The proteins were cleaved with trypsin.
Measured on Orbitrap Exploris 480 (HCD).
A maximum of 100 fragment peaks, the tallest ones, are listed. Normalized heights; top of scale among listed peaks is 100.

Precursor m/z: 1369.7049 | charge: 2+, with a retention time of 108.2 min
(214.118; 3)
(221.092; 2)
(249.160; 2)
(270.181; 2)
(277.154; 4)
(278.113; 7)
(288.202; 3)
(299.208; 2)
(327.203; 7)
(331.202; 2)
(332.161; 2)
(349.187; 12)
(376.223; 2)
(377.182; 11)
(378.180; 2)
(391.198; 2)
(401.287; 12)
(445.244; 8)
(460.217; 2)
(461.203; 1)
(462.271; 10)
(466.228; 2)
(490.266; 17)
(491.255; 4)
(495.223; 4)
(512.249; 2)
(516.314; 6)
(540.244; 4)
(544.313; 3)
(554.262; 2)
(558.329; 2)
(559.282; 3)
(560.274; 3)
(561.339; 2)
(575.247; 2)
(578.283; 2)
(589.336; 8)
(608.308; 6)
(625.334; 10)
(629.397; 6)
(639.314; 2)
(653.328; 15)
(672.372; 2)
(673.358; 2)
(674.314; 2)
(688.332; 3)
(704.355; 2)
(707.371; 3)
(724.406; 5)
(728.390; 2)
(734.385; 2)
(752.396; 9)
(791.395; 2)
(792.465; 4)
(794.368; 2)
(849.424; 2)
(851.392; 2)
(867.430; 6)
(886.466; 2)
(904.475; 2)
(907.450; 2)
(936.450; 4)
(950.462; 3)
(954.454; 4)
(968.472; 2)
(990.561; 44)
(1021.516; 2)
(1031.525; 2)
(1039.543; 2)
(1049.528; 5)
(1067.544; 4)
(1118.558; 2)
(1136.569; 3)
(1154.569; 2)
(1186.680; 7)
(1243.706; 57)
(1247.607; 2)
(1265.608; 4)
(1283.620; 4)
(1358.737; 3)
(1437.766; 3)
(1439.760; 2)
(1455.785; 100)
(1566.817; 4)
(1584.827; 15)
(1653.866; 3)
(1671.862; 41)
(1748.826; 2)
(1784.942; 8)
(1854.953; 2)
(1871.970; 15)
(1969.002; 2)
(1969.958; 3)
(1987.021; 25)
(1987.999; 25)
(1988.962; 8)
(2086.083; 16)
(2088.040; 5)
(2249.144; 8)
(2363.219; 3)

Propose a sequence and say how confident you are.
YGGVLYVDSLSEPDGPVPTYLDLLR
Match probability: 0.99

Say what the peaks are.
  214.118 int(GGV)
  221.092 b2
  249.160 int(LY-CO)
  270.181 int(GVL)
  277.154 int(LY)
  278.113 b3
  288.202 y2
  327.203 int(GGVL)
  349.187 a4
  376.223 int(VLY)
  377.182 b4
  401.287 y3
  462.271 a5
  466.228 int(PDGPV)
  490.266 b5
  516.314 y4
  625.334 a6
  629.397 y5
  653.328 b6
  724.406 a7
  728.390 y13^2
  734.385 b7-H2O
  752.396 b7
  792.465 y6
  849.424 b8-H2O
  867.430 b8
  936.450 b9-H2O
  954.454 b9
  990.561 y8
  1039.543 a10
  1049.528 b10-H2O
  1067.544 b10
  1136.569 b11-H2O
  1154.569 b11
  1186.680 y10
  1243.706 y11
  1265.608 b12-H2O
  1283.620 b12
  1358.737 y12
  1437.766 y13-H2O
  1455.785 y13
  1566.817 y14-H2O
  1584.827 y14
  1653.866 y15-H2O
  1671.862 y15
  1748.826 b17
  1784.942 y16
  1854.953 y17-NH3
  1871.970 y17
  1969.002 y18-H2O
  1969.958 y18-NH3
  1987.021 y18
  2086.083 y19
  2249.144 y20

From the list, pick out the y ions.
y2, y3, y4, y5, y6, y8, y10, y11, y12, y13, y14, y15, y16, y17, y18, y19 and y20.

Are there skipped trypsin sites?
None.